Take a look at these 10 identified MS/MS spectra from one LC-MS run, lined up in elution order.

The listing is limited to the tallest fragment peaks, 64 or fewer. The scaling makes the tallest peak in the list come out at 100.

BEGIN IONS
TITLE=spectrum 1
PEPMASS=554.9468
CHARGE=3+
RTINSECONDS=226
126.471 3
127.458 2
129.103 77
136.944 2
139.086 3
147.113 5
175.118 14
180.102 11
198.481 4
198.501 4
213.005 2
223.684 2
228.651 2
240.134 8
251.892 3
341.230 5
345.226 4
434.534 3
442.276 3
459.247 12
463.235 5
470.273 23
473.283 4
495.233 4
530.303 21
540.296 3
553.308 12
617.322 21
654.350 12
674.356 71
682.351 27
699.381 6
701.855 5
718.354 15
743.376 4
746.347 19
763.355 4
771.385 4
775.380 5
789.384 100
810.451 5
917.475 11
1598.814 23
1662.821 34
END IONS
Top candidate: RLAEM(+15.99)EKDGSGQGLR
Chance of being right: 99%
Molecular formula: C66H115N23O25S
Matched intensity: 63%
Bonds covered: 9 of 14
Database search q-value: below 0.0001
Interpreted peaks: 175.118 = y1 | 341.230 = b3 | 345.226 = y3 | 442.276 = a4 | 459.247 = y9^2 | 470.273 = b4 | 473.283 = y4 | 495.233 = b8^2 | 530.303 = y5 | 553.308 = b5-CH4SO | 674.356 = y7 | 682.351 = b6-CH4SO | 718.354 = a6 | 746.347 = b6 | 771.385 = y8-H2O | 789.384 = y8 | 917.475 = y9 | 1662.821 = parent

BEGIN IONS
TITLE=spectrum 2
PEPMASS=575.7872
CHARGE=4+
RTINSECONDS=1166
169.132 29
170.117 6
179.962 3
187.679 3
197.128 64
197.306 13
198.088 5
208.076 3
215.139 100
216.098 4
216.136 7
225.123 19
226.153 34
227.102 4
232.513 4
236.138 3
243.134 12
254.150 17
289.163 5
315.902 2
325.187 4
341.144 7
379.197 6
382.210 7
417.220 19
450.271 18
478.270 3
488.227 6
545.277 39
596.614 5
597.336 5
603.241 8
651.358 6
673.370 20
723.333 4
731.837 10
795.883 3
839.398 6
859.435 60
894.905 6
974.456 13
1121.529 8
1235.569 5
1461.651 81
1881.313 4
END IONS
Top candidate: EIGPVQSKPENFDGEKQQNR
Chance of being right: 99%
Molecular formula: C97H154N30O35
Matched intensity: 83%
Bonds covered: 10 of 19
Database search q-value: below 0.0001
Interpreted peaks: 169.132 = internal-PV-CO | 197.128 = internal-PV | 198.088 = internal-QS-H2O | 215.139 = a2 | 216.098 = internal-QS | 225.123 = b2-H2O | 226.153 = internal-KP | 227.102 = internal-PE | 243.134 = b2 | 254.150 = internal-GPV | 289.163 = y2 | 325.187 = internal-PVQ | 341.144 = internal-PEN | 379.197 = b4-H2O | 382.210 = internal-GPVQ | 417.220 = y3 | 478.270 = b5-H2O | 545.277 = y4 | 603.241 = internal-PENFD | 673.370 = y5 | 859.435 = y7 | 974.456 = y8 | 1121.529 = y9 | 1235.569 = y10 | 1461.651 = y12

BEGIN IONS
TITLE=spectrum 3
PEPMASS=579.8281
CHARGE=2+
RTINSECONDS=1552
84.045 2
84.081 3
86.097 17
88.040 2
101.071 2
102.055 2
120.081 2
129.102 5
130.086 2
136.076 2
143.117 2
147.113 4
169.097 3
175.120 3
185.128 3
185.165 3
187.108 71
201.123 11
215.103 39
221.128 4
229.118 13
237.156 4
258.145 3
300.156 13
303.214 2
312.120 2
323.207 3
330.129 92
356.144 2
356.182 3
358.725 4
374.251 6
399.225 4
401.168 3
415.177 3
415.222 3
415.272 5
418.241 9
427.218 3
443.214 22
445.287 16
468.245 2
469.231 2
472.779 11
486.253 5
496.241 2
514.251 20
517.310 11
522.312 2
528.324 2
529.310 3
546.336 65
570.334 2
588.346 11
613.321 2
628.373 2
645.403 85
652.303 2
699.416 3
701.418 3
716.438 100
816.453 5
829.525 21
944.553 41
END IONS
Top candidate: DVDLAVTAARK
Chance of being right: 99%
Molecular formula: C49H87N15O17
Matched intensity: 88%
Bonds covered: 10 of 10
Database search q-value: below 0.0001
Interpreted peaks: 84.081 = Imm-K-NH3 | 86.097 = Imm-L/I | 88.040 = a1 | 129.102 = y1-H2O | 130.086 = y1-NH3 | 147.113 = y1 | 185.128 = internal-LA | 187.108 = a2 | 201.123 = internal-VT | 215.103 = b2 | 229.118 = internal-DL | 300.156 = internal-DLA | 303.214 = y2 | 312.120 = b3-H2O | 323.207 = y6^2 | 330.129 = b3 | 358.725 = y7^2 | 374.251 = y3 | 399.225 = internal-VDLA | 415.222 = a4 | 443.214 = b4 | 445.287 = y4 | 472.779 = y9^2 | 486.253 = a5 | 496.241 = b5-H2O | 514.251 = b5 | 522.312 = y10^2 | 528.324 = y5-H2O | 529.310 = y5-NH3 | 546.336 = y5 | 613.321 = b6 | 628.373 = y6-NH3 | 645.403 = y6 | 699.416 = y7-NH3 | 716.438 = y7 | 829.525 = y8 | 944.553 = y9

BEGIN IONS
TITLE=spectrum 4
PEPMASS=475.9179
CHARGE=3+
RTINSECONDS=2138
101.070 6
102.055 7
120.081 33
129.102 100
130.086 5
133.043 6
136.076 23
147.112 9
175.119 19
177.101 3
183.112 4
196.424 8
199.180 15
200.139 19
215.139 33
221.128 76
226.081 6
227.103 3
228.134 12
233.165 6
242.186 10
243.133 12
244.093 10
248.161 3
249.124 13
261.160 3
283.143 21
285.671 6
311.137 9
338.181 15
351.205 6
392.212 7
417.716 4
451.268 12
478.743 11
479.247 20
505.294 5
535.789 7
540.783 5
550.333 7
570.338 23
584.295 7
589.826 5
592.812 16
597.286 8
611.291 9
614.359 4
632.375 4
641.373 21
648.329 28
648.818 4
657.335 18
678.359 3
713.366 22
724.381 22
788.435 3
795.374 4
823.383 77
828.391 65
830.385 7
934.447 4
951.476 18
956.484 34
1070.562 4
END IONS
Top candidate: KGFVSIC(+57.02)EISSAK
Chance of being right: 90%
Molecular formula: C62H104N16O20S
Matched intensity: 20%
Bonds covered: 4 of 12
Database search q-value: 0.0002
Interpreted peaks: 102.055 = Imm-E | 120.081 = Imm-F | 129.102 = y1-H2O | 130.086 = y1-NH3 | 133.043 = Imm-C(cam) | 147.112 = y1 | 200.139 = y2-H2O | 392.212 = y4 | 505.294 = y5 | 614.359 = b6-H2O | 632.375 = b6

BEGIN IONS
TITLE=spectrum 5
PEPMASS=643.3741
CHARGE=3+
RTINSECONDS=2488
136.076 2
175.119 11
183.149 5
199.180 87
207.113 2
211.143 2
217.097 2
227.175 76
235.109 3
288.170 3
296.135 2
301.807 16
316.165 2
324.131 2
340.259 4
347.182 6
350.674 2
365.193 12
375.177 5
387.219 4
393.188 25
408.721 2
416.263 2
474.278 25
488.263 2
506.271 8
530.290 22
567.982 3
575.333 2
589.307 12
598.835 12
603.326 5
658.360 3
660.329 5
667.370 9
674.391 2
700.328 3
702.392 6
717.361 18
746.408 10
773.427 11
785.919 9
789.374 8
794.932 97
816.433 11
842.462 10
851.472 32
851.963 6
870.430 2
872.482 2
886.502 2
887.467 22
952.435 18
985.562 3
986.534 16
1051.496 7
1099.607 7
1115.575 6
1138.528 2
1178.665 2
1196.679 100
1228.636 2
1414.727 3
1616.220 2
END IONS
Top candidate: LILPGTHPIVAVQDGNKR
Chance of being right: 99%
Molecular formula: C86H146N26O24
Matched intensity: 80%
Bonds covered: 13 of 17
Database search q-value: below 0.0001
Interpreted peaks: 175.119 = y1 | 183.149 = internal-LP-CO | 199.180 = a2 | 211.143 = internal-LP | 227.175 = b2 | 296.135 = internal-GTH | 340.259 = b3 | 350.674 = y6-NH3^2 | 393.188 = internal-PGTH | 408.721 = y7^2 | 474.278 = y4 | 530.290 = y15^3 | 567.982 = y16^3 | 589.307 = y5 | 598.835 = y11^2 | 603.326 = internal-PGTHPI | 658.360 = y12-H2O^2 | 667.370 = y12^2 | 700.328 = y6-NH3 | 717.361 = y6 | 746.408 = y14^2 | 785.919 = y15-H2O^2 | 794.932 = y15^2 | 816.433 = y7 | 842.462 = y16-H2O^2 | 851.472 = y16^2 | 870.430 = y8-NH3 | 887.467 = y8 | 986.534 = y9 | 1099.607 = y10 | 1178.665 = y11-H2O | 1196.679 = y11

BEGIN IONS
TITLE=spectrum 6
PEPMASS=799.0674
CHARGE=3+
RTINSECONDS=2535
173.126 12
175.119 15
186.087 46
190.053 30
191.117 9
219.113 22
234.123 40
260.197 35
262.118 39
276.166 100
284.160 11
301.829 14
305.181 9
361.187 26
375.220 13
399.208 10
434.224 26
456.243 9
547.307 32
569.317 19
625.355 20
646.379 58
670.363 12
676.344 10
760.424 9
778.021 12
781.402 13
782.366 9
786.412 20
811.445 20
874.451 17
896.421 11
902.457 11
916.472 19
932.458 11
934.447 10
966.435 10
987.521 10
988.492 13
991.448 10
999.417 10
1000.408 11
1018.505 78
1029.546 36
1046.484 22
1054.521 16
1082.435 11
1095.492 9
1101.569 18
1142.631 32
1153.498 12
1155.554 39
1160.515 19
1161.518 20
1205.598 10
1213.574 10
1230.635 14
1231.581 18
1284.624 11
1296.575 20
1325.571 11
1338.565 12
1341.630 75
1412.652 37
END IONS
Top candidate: TKNLNAFQM(+15.99)TENNNIVIESAK
Chance of being right: 90%
Molecular formula: C101H167N29O36S
Matched intensity: 11%
Bonds covered: 6 of 20
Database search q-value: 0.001
Interpreted peaks: 305.181 = y3 | 434.224 = y4 | 547.307 = y5 | 646.379 = y6 | 1101.569 = y10 | 1230.635 = y11
Likely interfering peptide: NAAGETDQWHIDLK/2 at m/z 799.38, with 186.087 = b2 | 260.197 = y2 | 375.220 = y3 | 811.445 = y6 | 1284.624 = y10 | 1338.565 = b12

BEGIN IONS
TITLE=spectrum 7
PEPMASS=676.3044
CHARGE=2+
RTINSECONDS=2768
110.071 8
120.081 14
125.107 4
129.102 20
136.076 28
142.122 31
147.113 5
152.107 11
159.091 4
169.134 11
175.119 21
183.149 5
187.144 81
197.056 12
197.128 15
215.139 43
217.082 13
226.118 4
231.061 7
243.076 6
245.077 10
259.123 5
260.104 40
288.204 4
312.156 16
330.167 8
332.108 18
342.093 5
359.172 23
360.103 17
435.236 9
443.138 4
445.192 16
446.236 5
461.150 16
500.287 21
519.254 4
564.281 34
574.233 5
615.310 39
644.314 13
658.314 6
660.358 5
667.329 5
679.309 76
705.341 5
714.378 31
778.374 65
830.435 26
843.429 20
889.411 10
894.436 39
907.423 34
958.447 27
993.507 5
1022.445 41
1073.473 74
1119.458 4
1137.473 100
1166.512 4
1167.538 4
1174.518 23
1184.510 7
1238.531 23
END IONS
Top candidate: LTDDEVDEM(+15.99)IR
Chance of being right: 99%
Molecular formula: C54H90N14O24S
Matched intensity: 69%
Bonds covered: 10 of 10
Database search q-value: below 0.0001
Interpreted peaks: 175.119 = y1 | 187.144 = a2 | 197.128 = b2-H2O | 215.139 = b2 | 217.082 = internal-TD | 231.061 = internal-DD | 245.077 = internal-DE | 288.204 = y2 | 312.156 = b3-H2O | 330.167 = b3 | 332.108 = internal-TDD | 342.093 = internal-DDE-H2O | 360.103 = internal-DDE | 435.236 = y3 | 445.192 = b4 | 461.150 = internal-TDDE | 564.281 = y4 | 574.233 = b5 | 615.310 = y5-CH4SO | 679.309 = y5 | 714.378 = y6-CH4SO | 778.374 = y6 | 889.411 = y7-H2O | 907.423 = y7 | 958.447 = y8-CH4SO | 1022.445 = y8 | 1073.473 = y9-CH4SO | 1119.458 = y9-H2O | 1137.473 = y9 | 1174.518 = y10-CH4SO | 1238.531 = y10

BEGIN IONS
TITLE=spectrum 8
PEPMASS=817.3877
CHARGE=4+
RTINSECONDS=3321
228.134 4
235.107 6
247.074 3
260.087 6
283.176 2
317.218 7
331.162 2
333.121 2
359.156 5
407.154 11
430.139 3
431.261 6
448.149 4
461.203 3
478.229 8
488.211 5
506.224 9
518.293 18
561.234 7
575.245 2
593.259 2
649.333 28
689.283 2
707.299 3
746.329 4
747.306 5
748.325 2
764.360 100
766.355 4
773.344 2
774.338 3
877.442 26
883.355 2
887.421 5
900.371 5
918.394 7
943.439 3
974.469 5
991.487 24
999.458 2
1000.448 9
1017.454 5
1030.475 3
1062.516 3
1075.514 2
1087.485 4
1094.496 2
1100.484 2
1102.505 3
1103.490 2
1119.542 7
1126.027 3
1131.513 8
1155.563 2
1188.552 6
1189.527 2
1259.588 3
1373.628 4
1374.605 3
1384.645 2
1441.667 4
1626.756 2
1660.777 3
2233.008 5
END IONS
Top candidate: FSGDVSNGPGVTSGLREPTSSDGANIDMSNIGK
Chance of being right: 99%
Molecular formula: C134H216N40O53S
Matched intensity: 71%
Bonds covered: 17 of 32
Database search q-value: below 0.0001
Interpreted peaks: 228.134 = internal-NI | 235.107 = b2 | 247.074 = internal-DM | 260.087 = internal-SGD | 317.218 = y3 | 333.121 = internal-MSN | 359.156 = internal-SGDV | 407.154 = b4 | 431.261 = y4 | 448.149 = internal-DMSN | 478.229 = a5 | 488.211 = b5-H2O | 506.224 = b5 | 518.293 = y5 | 575.245 = b6-H2O | 593.259 = b6 | 649.333 = y6 | 689.283 = b7-H2O | 707.299 = b7 | 764.360 = y7 | 877.442 = y8 | 918.394 = b10 | 991.487 = y9 | 999.458 = b11-H2O | 1017.454 = b11 | 1062.516 = y10 | 1094.496 = b23-NH3^2 | 1119.542 = y11 | 1660.777 = b17

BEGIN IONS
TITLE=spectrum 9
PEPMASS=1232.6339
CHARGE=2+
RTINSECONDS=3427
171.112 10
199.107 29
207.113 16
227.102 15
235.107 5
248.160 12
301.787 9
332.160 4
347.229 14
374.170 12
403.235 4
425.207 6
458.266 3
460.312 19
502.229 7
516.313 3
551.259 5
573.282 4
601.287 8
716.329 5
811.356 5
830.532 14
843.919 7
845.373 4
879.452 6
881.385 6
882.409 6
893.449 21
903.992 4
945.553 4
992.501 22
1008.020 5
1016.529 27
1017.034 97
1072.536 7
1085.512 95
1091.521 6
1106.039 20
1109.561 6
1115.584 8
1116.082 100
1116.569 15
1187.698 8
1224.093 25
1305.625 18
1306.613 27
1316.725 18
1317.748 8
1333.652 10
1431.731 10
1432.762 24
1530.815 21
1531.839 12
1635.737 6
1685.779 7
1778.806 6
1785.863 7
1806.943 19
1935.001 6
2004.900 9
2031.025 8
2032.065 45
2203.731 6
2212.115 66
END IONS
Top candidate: SFPTPEFQVDENKDKLEIVTK
Chance of being right: 99%
Molecular formula: C111H174N26O37
Matched intensity: 24%
Bonds covered: 12 of 20
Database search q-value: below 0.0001
Interpreted peaks: 207.113 = a2 | 235.107 = b2 | 248.160 = y2 | 332.160 = b3 | 347.229 = y3 | 374.170 = internal-PEF | 460.312 = y4 | 502.229 = internal-PEFQ | 830.532 = y7 | 945.553 = y8 | 1008.020 = y17-NH3^2 | 1016.529 = y17^2 | 1115.584 = y19^2 | 1187.698 = y10 | 1316.725 = y11 | 1530.815 = y13 | 1935.001 = y16 | 2032.065 = y17

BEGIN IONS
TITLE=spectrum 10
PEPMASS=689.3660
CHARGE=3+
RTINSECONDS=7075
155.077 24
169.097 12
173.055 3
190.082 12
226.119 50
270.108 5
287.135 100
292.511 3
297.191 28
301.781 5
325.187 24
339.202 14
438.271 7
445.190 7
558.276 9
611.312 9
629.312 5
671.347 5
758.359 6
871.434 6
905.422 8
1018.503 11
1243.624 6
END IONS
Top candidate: ITDDLLAEFPQLVPAGVPGN
Chance of being right: 90%
Molecular formula: C94H148N22O30
Matched intensity: 77%
Bonds covered: 8 of 19
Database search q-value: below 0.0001
Interpreted peaks: 169.097 = internal-PA | 173.055 = y2-NH3 | 190.082 = y2 | 226.119 = internal-PQ | 270.108 = y3-NH3 | 287.135 = y3 | 325.187 = internal-VPAG | 339.202 = internal-PQL | 438.271 = internal-PQLV | 445.190 = b4 | 558.276 = b5 | 611.312 = y7 | 871.434 = b8 | 1018.503 = b9 | 1243.624 = b11

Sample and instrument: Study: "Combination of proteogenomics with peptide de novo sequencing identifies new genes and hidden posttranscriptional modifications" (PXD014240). Organism of origin: Sordaria macrospora. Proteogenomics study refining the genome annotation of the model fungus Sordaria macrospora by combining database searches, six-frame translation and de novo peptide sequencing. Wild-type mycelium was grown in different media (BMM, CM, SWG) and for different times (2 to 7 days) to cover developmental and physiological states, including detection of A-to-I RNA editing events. Experimental condition: strain: R19027 (wild type); genotype: wild type; genome: PRJNA391581; material: mycelium; time: 7 days; medium: BMM liquid medium; method: trypsin digestion, pH 8. Digestion was done with trypsin.